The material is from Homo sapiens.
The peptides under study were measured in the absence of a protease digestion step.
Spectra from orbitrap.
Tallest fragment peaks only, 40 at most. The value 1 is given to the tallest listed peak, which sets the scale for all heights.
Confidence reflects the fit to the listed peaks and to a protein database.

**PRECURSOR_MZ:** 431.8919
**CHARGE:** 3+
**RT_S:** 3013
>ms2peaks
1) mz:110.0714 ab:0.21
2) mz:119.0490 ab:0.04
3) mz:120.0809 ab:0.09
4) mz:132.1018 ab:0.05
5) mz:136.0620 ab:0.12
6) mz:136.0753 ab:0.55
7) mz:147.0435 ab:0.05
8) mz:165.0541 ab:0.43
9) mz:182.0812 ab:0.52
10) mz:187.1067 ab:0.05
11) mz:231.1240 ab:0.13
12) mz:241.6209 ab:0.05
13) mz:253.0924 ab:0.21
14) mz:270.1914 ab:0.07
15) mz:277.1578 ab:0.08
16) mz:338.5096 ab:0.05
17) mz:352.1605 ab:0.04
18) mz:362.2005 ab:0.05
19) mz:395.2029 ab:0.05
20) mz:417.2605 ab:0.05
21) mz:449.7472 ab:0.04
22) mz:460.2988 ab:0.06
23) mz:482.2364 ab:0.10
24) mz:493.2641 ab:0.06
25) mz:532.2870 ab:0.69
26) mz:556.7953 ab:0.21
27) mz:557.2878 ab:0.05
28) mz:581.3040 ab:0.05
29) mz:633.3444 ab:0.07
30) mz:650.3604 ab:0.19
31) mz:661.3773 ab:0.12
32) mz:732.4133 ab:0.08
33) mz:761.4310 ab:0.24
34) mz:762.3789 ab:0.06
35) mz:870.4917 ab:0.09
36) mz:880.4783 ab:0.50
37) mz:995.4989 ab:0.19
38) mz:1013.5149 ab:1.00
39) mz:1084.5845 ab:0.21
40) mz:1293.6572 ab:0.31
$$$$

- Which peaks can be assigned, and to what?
  182.0812 (y1), 762.3789 (y6), 270.1914 (b2), 417.2605 (b3), 532.2870 (b4), 761.4310 (b6), 449.7472 (b7++), 1013.5149 (b8), 556.7953 (b9++), 880.4783 (b7-H2O), 995.4989 (b8-H2O), 1293.6572 (parent), 253.0924 (internal HD), 352.1605 (internal HDV), 482.2364 (internal DTKH), 110.0714 (immonium H), 120.0809 (immonium F), 136.0753 (immonium Y)

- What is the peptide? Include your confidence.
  {"RLFDTKHDVY": "99%"}

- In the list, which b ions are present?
  b2, b3, b4, b6, b7, b8 and b9.

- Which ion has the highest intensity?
  The signal at m/z 1013.5149 corresponds to b8, namely the first 8 residues (RLFDTKHD), charge 1+.